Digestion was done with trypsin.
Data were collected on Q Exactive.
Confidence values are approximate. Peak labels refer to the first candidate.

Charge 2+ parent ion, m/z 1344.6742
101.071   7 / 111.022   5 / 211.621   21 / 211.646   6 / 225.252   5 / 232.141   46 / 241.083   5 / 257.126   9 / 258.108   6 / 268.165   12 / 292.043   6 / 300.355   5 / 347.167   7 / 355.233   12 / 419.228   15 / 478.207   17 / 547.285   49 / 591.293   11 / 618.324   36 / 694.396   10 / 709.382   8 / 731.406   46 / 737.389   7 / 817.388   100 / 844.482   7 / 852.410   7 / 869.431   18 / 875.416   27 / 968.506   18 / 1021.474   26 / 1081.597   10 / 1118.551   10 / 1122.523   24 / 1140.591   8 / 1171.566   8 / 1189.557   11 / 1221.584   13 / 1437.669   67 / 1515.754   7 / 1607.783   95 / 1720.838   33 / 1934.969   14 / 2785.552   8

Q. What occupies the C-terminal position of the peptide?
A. Arginine (R).

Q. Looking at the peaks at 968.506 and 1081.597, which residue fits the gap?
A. gap=113.091; residue=leucine or isoleucine (L/I); residue mass=113.084

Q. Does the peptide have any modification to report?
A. No, none to report.

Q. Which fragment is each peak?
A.
101.071 imm(Q)
232.141 y2
258.108 internal QE
347.167 y3
355.233 b3
478.207 y4
591.293 y5
737.389 b7-NH3
817.388 y7
852.410 b8-NH3
869.431 b8
968.506 b9
1021.474 y9
1081.597 b10
1122.523 y10
1221.584 y11
1437.669 y13
1607.783 y15
1720.838 y16
1934.969 y18

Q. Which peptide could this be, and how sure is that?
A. LLQENGVDVIGISEVTGFPEIMDGR
Match probability: 0.99
Other possibilities: nothing close